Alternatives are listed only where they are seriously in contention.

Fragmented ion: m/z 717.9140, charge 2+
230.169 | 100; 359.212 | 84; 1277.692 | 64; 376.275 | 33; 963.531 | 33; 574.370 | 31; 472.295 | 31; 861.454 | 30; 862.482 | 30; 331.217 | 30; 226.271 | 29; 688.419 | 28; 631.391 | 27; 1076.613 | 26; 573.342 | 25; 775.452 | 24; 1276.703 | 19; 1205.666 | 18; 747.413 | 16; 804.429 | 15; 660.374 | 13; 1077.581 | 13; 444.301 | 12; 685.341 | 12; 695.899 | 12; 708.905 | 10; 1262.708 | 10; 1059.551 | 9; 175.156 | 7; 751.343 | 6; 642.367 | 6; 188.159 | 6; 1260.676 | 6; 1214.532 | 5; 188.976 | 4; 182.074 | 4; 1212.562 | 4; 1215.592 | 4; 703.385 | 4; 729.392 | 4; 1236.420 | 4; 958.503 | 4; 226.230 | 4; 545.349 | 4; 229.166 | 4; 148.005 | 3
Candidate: [TMT6plex]-ELTSSGGPTK[TMT6plex]
How sure: confident
Mods: a TMT 6/10/11-plex tag on the N-terminus and a TMT 6/10/11-plex tag on K10
Elemental formula: C56[13C]8H109N13[15N]2O21
Monoisotopic mass: 1433.8132 Da
Precursor error: +0.2 ppm
Share of listed intensity explained: 72%
Cleavages seen: 9 of 9
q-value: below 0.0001
Protein's organism: Homo sapiens
Neutral mass: 1433.813 Da
Stretches of unproven order: none
Identified fragments: y1 (376.28), y3 (574.37), y4 (631.39), y5 (688.42), y6 (775.45), y7 (862.48), y8 (963.53), y9 (1076.61), b1 (359.21), b2 (472.30), b3 (573.34), b4 (660.37), b5 (747.41), b6 (804.43), b7 (861.45), b8 (958.50), b9 (1059.55), b4-H2O (642.37), b5-H2O (729.39), a1 (331.22), a2 (444.30), a3 (545.35), precursor-H2O^2 (708.91), intact tag (230.17)

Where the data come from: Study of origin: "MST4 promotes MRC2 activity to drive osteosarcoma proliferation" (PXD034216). The specimen is from Homo sapiens. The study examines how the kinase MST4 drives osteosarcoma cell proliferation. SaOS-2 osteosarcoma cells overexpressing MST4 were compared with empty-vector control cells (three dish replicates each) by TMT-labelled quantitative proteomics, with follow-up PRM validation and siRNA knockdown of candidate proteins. Proteins were subjected to digestion with trypsin. Acquisition: HCD on Orbitrap Fusion.